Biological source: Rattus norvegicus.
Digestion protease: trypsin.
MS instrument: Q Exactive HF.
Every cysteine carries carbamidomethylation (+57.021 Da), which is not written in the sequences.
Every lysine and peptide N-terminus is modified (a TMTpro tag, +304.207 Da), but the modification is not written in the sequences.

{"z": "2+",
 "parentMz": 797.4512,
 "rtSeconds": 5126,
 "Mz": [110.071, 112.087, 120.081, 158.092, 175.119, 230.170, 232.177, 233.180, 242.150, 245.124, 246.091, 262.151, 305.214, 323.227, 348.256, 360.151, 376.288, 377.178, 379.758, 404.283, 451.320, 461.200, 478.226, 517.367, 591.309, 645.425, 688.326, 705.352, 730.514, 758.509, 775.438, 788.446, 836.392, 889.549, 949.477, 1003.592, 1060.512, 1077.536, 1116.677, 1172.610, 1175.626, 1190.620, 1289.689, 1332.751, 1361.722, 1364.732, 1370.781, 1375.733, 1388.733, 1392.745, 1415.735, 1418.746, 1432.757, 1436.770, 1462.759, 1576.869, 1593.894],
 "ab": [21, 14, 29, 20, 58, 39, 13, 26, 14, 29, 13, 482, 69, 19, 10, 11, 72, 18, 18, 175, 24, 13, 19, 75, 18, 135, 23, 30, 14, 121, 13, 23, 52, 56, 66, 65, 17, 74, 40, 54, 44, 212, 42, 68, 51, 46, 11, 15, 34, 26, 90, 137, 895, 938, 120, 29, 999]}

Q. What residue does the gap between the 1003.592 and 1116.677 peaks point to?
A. It works out to 113.085, which fits leucine or isoleucine (L/I) (residue mass 113.084).

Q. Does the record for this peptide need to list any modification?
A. Nope.

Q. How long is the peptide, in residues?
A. It contains 11 residues.

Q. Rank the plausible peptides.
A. VLQLMNLTDSR
Conf.: confident, 99%

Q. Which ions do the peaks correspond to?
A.
imm R-NH3 112.09
y1-NH3 158.09
y1 175.12
y2-NH3 245.12
y2 262.15
whole tag 305.21
y3-NH3 360.15
a1 376.29
y3 377.18
b1 404.28
y4-NH3 461.20
y4 478.23
b2 517.37
y5 591.31
b3 645.43
y6-NH3 688.33
y6 705.35
a4 730.51
b4 758.51
parent-H2O++ 788.45
y7 836.39
b5 889.55
y8 949.48
b6 1003.59
y9-NH3 1060.51
y9 1077.54
b7 1116.68
y10-H2O 1172.61
y10 1190.62
b9 1332.75
parent 1593.89

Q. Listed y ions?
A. y1, y2, y3, y4, y5, y6, y7, y8, y9 and y10.

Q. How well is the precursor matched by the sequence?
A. m/z calculated: 797.4513. Resulting error: -0.1 ppm.

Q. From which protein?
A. Exportin 7 (Xpo7, F1LQM9), residues 528 to 538.